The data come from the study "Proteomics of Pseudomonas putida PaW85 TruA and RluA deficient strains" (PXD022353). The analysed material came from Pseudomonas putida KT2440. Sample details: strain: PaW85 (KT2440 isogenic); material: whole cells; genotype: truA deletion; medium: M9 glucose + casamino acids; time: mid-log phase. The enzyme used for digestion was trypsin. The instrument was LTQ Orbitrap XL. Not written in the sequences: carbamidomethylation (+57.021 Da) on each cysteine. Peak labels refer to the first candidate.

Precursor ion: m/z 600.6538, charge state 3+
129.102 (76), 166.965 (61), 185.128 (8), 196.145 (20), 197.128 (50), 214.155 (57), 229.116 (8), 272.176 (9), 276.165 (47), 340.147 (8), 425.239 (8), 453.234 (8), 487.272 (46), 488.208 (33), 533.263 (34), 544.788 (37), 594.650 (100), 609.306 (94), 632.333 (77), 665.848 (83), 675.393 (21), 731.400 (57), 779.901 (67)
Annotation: y2 = 276.165, y4 = 533.263, y5 = 632.333, y6 = 731.400, y9^2+ = 487.272, y10^2+ = 544.788, y11^2+ = 609.306, y12^2+ = 665.848, y14^2+ = 779.901, b3-NH3 = 340.147, b4-NH3 = 453.234, a2 = 214.155, prec-H2O^3+ = 594.650, int. ID = 229.116
Matches:
  QIDLIEDGGKVVQETR [0.99]
Monoisotopic mass: 1798.9425 Da
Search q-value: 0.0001
Taxon: Pseudomonas putida
Order taken from the database: Q1-I2, D3-L4, G8-K10, Q13-E14, T15-R16